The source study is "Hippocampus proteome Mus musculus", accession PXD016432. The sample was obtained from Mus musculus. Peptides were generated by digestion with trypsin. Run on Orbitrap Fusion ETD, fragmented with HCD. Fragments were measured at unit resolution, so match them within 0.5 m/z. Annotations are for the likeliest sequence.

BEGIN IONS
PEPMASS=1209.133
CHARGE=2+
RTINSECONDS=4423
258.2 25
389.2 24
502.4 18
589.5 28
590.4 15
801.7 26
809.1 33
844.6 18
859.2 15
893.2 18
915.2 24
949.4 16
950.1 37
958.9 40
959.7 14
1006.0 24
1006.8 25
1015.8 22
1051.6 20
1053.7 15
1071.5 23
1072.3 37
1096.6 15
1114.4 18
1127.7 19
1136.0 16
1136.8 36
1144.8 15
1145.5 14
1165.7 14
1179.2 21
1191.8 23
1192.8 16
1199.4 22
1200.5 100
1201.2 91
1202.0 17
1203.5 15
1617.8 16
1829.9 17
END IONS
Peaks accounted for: precursor-H2O++ = 1200.5; b13++ = 809.1; y5+ = 589.5; y7+ = 801.7; b2+ = 258.2; y3+ = 389.2; b15++ = 915.2; y4+ = 502.4; y14++ = 844.6; b9+ = 1114.4; y19++ = 1144.8; y5+ M+1 = 590.4; b9-H2O+ = 1096.6
Sequence: EKIETELRDIC[Carbamidomethyl]NDVLSLLEK [99%]
Elemental formula: C103H177N27O37S | Intensity explained: 36% | Backbone bonds with an ion: 8 of 19 | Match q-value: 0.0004 | Protein: 14-3-3 protein zeta/delta (Ywhaz, P63101) | Position in protein: 84-103 | Species: Mus musculus | Observed mass: 2416.251 Da | Order taken from the database: I3-E6, L7-D9, I10-D13, V14-L15, L18-K20